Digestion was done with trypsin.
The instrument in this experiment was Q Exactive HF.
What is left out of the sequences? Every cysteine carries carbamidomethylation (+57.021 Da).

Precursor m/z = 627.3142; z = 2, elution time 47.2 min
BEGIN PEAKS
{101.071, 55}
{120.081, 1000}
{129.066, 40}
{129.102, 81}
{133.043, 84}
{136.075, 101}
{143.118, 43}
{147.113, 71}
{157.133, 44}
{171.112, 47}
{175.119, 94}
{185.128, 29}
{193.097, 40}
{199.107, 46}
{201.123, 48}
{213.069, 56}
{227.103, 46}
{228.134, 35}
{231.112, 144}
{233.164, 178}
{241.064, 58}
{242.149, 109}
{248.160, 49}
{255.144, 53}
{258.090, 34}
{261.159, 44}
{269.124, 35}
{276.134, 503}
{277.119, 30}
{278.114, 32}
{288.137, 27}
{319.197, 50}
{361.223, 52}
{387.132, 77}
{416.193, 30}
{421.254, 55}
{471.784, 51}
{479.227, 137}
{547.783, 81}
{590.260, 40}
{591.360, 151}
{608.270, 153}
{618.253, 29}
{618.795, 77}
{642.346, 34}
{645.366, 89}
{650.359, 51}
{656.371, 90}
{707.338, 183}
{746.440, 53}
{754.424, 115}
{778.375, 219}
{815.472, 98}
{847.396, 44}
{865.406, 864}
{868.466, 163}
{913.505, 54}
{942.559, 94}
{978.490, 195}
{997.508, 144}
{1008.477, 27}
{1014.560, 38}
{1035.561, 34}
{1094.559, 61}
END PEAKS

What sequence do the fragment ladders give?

Precursor m/z = 627.3142, charge = 2+, neutral mass = 1252.614 Da.

From a start of water plus a proton (19.018), the y ions read from the C-terminal end:
y1 147.113: +128.095 = K
y2 248.160: +101.047 = T
y3 319.197: +71.037 = A
y4 479.227: +160.030 = C(+57.02)
y5 608.270: +129.043 = E
y6 707.338: +99.068 = V
y7 778.375: +71.037 = A
y8 865.406: +87.031 = S
y9 978.490: +113.084 = L/I
Intact peptide (MH+) less the final y ion: 275.13 = a gap that may be F + Q, or K + M(+15.99) (this step gives no order)

b ladder from the N-terminus, baseline proton = 1.007:
b? 129.066: +128.059 = a gap that may be Q, or A + G (this step gives no order)
b? 276.134: +147.068 = F

From these steps alone: [gap 128.059]FLSAVECATK. L stands for leucine or isoleucine, which have the same mass.

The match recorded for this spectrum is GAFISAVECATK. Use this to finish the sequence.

- GA: calculated 128.059, observed 128.059
The whole peptide comes to 1252.612 Da, against 1252.614 measured.

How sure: very strong, 99%
Matched peaks: 147.113 (y1), 248.160 (y2), 319.197 (y3), 479.227 (y4), 608.270 (y5), 707.338 (y6), 778.375 (y7), 865.406 (y8), 978.490 (y9), 129.066 (b2), 276.134 (b3), 129.102 (y1-H2O), 590.260 (y5-H2O), 847.396 (y8-H2O), 101.071 (a2), 618.795 (p-NH3²⁺), 143.118 (int. AV-CO), 171.112 (int. AV), 201.123 (int. IS), 233.164 (int. FI-CO), 261.159 (int. FI), 120.081 (imm(F)), 133.043 (imm(C(cam)))